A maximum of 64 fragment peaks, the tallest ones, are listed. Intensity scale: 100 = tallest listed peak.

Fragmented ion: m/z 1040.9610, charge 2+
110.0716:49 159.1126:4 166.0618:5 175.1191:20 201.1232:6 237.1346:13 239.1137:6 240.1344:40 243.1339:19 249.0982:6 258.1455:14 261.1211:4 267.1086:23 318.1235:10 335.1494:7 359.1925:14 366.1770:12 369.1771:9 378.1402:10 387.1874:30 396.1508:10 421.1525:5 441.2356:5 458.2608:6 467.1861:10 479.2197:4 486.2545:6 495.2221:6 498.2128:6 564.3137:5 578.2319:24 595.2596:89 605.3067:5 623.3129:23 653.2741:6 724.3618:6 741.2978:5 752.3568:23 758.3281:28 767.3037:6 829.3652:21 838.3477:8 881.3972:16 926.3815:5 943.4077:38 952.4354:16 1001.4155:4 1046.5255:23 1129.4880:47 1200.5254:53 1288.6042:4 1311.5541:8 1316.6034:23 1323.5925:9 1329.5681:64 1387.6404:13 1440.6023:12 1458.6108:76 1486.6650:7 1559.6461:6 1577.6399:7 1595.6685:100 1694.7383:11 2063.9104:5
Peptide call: GSLEVHEEAWNAYPYC(cam)R 99%
PTMs: carbamidomethylation on C16 | Formula: C92H129N25O29S | Error: -1.6 ppm | Bonds covered: 14 of 16 | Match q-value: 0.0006
Identified fragments: 1595.6685 is y12, 595.2596 is y4, 1458.6108 is y11, 1329.5681 is y10, 1200.5254 is y9, 110.0716 is Imm-H, 1129.4880 is y8, 240.1344 is b3-H2O, 943.4077 is y7, 387.1874 is b4, 758.3281 is y5, 267.1086 is internal-HE, 752.3568 is b7, 623.3129 is b6, 829.3652 is y6, 175.1191 is y1, 243.1339 is internal-LE, 881.3972 is b8, 952.4354 is b9, 258.1455 is b3, 359.1925 is a4, 237.1346 is internal-VH, 366.1770 is internal-EVH, 1440.6023 is y11-H2O, 1694.7383 is y13, 378.1402 is internal-HEE-H2O, 318.1235 is y2-NH3, 396.1508 is internal-HEE, 467.1861 is internal-HEEA, 1323.5925 is b12, 369.1771 is b4-H2O, 1311.5541 is y10-H2O, 335.1494 is y2, 1486.6650 is b13, 249.0982 is internal-HE-H2O, 239.1137 is internal-HE-CO, 486.2545 is b5, 495.2221 is internal-EVHE, 458.2608 is a5, 724.3618 is a7, 498.2128 is y3, 201.1232 is internal-SL, 741.2978 is y5-NH3, 421.1525 is internal-PYC(cam), 605.3067 is b6-H2O, 926.3815 is y7-NH3, 261.1211 is internal-YP

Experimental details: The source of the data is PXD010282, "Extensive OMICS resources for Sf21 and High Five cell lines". Species listed for the study: Spodoptera frugiperda and Trichoplusia ni. Conditions of this sample: strain: Sf21; material: cells; extract: tryptic peptides, high pH reversed-phase prefractionated; method: MaxQuant Andromeda peak list, HCD FTMS. The protein sample was treated with trypsin for digestion. Note that fragments of known charge are reported as if singly charged.